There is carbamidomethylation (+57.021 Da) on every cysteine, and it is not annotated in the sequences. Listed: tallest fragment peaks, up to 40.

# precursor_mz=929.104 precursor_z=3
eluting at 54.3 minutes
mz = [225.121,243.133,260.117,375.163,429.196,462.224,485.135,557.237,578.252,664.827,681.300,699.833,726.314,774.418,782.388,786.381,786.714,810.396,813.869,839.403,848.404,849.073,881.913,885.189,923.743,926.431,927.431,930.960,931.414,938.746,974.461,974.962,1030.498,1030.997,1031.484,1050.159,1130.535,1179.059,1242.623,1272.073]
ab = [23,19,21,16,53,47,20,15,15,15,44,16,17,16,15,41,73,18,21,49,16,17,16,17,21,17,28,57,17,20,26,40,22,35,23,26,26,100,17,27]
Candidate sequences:
#1 EIDAPAELSPTTMTSPISPHFTGTER	90%
Calculated mass: 2784.3276 Da | Intensity explained: 46% | Residues the ladder does not order: E1-I2, D3-A4, A6-E7, T11-T14, S15-I17, S18-T22, G23-R26
Annotated peaks: 1179.059 y22(2+); 429.196 b4; 839.403 b8; 462.224 y4; 1030.997 y19(2+)+i; 927.431 y8-NH3; 1272.073 y24(2+); 1130.535 y21(2+); 225.121 b2-H2O; 1031.484 y9; 1030.498 y19(2+); 243.133 b2; 926.431 b9; 726.314 b7; 881.913 y16(2+); 664.827 y12(2+)

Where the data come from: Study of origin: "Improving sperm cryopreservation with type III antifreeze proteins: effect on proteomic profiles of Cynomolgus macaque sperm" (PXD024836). Digestion: trypsin. Spectra from timsTOF Pro.